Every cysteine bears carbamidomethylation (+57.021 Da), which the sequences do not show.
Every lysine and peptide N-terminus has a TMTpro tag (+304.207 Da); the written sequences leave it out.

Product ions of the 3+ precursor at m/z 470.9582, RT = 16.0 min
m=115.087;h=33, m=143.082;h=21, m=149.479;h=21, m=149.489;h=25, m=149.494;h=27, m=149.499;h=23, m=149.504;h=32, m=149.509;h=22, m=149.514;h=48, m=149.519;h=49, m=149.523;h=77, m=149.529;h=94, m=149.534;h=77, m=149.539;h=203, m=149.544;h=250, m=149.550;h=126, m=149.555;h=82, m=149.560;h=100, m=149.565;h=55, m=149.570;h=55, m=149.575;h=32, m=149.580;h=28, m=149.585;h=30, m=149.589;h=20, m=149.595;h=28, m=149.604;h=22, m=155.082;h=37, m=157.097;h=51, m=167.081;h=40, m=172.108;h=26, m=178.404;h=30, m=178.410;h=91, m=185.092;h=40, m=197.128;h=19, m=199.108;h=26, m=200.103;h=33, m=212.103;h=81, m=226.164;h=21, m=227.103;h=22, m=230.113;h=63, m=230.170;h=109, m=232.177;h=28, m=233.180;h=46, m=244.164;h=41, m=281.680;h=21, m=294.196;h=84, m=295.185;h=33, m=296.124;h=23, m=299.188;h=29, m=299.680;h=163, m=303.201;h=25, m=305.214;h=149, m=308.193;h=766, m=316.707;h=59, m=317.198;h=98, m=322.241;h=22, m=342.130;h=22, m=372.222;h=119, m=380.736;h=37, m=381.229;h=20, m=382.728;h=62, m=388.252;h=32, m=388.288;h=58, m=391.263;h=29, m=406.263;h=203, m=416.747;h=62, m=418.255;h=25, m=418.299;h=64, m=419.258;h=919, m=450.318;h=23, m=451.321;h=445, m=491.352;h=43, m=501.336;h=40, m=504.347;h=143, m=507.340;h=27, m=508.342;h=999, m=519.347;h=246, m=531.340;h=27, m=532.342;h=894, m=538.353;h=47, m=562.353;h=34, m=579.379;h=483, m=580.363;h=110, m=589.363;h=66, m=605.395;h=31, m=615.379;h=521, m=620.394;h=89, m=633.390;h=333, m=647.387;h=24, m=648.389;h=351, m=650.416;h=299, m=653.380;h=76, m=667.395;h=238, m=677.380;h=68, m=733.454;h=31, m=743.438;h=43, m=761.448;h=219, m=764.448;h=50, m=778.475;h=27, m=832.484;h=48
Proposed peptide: NLTQAAGK (very high)
Modifications: only the fixed ones
Molecular formula: C49[13C]14H109N13[15N]4O18
Calculated monoisotopic mass: 1409.8488 Da
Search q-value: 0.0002
Protein: 2-(3-amino-3-carboxypropyl)histidine synthase subunit 2 (DPH2, Q9BQC3)
Organism: Homo sapiens
Order taken from the database: none
Peak labels:
m/z 115.087: int AA-CO
m/z 143.082: int AA
m/z 172.108: int QA-CO
m/z 200.103: int QA
m/z 212.103: int TQ-H2O
m/z 226.164: y1 2+
m/z 230.113: int TQ
m/z 281.680: y3-NH3 2+
m/z 305.214: intact tag
m/z 317.198: y4-NH3 2+
m/z 381.229: y5-NH3 2+
m/z 391.263: a1
m/z 419.258: b1
m/z 451.321: y1
m/z 504.347: a2
m/z 508.342: y2
m/z 532.342: b2
m/z 562.353: y3-NH3
m/z 579.379: y3
m/z 605.395: a3
m/z 615.379: b3-H2O
m/z 633.390: b3
m/z 650.416: y4
m/z 733.454: a4
m/z 743.438: b4-H2O
m/z 761.448: b4
m/z 778.475: y5
m/z 832.484: b5

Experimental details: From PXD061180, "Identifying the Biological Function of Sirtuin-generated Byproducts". This one is from Homo sapiens. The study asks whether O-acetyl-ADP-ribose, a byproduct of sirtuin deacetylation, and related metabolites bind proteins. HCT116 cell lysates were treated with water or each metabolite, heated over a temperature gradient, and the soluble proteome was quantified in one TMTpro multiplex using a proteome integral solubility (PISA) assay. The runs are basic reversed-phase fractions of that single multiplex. Recorded for this sample: strain: HCT116; material: cell lysate; extract: soluble fraction after 48-58 °C heat gradient; multiplexed treatments: water control, O-acetyl-ADP-ribose, ADP-ribose, nicotinamide, NAD, AMP (1 mM each). Digested with trypsin. Peptides were fragmented with HCD and the spectra were recorded on Orbitrap Fusion Lumos.